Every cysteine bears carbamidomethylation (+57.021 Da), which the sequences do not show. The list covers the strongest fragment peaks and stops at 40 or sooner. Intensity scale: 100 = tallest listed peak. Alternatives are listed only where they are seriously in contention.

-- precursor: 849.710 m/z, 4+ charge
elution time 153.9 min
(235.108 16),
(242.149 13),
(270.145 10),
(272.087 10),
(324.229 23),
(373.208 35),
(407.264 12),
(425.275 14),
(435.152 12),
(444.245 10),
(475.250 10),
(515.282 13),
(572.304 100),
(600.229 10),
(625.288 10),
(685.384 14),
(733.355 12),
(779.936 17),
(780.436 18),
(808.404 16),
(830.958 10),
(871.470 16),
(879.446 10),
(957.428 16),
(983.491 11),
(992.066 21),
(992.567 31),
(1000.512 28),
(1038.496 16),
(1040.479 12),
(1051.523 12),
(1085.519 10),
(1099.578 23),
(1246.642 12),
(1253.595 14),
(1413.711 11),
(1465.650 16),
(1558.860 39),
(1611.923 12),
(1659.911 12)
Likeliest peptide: GAKPPSVEDGFQTVPLITPLEVNHLQLAAPEK (tentative, 60%)
Identified fragments:
* 1558.860 = y14+
* 373.208 = y3+
* 992.567 = y18++ M+1
* 324.229 = internal-PLI
* 992.066 = y18++
* 780.436 = y14++ M+1
* 779.936 = y14++
* 425.275 = internal-PLIT
* 515.282 = y5+
* 1659.911 = y15+
* 1413.711 = b14+
* 1085.519 = b11+
* 444.245 = y4+

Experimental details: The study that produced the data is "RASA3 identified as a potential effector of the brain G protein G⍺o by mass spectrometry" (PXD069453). Biological source: Mus musculus. Sample details: material: whole brain lysate immunoprecipitate; treatment: anti-Gαo IP, GDP; dose: 100 µM nucleotide; extract: gel plug in-gel tryptic digest. The peptides result from digestion with trypsin. Spectra from Q Exactive Plus.